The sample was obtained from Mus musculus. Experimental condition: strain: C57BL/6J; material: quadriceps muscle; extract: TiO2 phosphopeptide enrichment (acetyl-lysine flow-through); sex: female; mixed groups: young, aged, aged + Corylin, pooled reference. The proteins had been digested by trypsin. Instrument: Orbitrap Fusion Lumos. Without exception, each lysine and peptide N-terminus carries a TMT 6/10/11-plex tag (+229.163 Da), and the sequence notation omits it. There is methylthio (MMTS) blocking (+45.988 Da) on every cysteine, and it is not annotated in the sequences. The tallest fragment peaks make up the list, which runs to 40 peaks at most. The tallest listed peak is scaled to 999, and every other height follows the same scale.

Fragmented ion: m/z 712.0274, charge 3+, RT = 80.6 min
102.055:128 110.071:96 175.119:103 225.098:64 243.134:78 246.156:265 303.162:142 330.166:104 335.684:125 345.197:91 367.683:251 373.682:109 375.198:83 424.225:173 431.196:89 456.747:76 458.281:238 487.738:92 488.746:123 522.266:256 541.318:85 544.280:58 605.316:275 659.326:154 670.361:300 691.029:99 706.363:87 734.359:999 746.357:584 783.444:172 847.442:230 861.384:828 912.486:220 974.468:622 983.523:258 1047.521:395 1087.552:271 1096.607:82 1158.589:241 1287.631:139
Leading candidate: DLM(+15.99)ELQ(+0.98)ALIDSHFEAR (near certain, 99%)
Explained intensity: 89%; Source protein: Troponin T, fast skeletal muscle (Tnnt3, Q9QZ47); Stretches of unproven order: none
Peak annotations: 734.359: b4 | 861.384: y7 | 974.468: y8 | 746.357: y6 | 1047.521: b7 | 670.361: b4-CH4SO | 605.316: b3 | 1087.552: y9 | 246.156: y2 | 983.523: b7-CH4SO | 522.266: y4 | 1158.589: y10 | 458.281: b2 | 847.442: b5 | 912.486: b6-CH4SO | 783.444: b5-CH4SO | 659.326: y5 | 1287.631: y11 | 102.055: Imm-E | 373.682: y6++ | 330.166: y5++ | 175.119: y1 | 110.071: Imm-H | 487.738: y8++ | 345.197: b1 | 431.196: y7++ | 706.363: a4 | 541.318: b3-CH4SO | 375.198: y3 | 1096.607: b8-CH4SO | 243.134: int EL | 225.098: int SH | 544.280: y9++